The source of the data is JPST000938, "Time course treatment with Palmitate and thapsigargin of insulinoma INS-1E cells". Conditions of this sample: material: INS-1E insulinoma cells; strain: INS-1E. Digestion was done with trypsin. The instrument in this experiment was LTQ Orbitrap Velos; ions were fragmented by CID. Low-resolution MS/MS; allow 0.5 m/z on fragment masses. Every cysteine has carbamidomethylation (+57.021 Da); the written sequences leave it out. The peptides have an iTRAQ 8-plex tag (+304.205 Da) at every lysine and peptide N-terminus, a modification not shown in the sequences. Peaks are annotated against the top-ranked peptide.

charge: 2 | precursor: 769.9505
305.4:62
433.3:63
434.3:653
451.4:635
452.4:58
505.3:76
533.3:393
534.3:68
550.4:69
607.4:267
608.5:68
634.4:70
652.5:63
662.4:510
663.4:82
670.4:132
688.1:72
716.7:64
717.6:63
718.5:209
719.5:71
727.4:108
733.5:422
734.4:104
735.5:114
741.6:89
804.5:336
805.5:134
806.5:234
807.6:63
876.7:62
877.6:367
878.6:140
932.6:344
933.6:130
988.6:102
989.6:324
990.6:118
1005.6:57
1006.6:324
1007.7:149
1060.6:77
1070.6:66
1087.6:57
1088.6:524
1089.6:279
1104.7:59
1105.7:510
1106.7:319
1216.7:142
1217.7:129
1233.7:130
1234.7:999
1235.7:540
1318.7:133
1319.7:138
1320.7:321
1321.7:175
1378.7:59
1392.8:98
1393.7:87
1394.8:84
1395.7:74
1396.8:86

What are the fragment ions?
433.3 = y1-H2O, 434.3 = b1, 451.4 = y1, 452.4 = y1 isotope, 505.3 = a2, 533.3 = b2, 534.3 = b2 isotope, 550.4 = y2, 607.4 = y3, 608.5 = y3 isotope, 634.4 = a3, 662.4 = b3, 663.4 = b3 isotope, 718.5 = y4-NH3, 719.5 = y4-NH3 isotope, 733.5 = b4, 734.4 = b4 isotope, 735.5 = y4, 804.5 = b5, 805.5 = b5 isotope, 806.5 = y5, 807.6 = y5 isotope, 877.6 = y6, 878.6 = y6 isotope, 932.6 = b6, 933.6 = b6 isotope, 988.6 = y7-H2O, 989.6 = b7, 990.6 = b7 isotope, 1006.6 = y7, 1007.7 = y7 isotope, 1060.6 = a8, 1070.6 = b8-H2O, 1087.6 = y8-H2O, 1088.6 = b8, 1089.6 = b8 isotope, 1105.7 = y8, 1106.7 = y8 isotope

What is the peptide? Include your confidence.
1. EVEAAQGVK | 99%

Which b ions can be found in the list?
b1, b2, b3, b4, b5, b6, b7 and b8.

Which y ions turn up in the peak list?
y1, y2, y3, y4, y5, y6, y7 and y8.

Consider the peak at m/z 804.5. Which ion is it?
m/z 804.5 is labelled b5, which refers to the first 5 residues (EVEAA), charge 1+.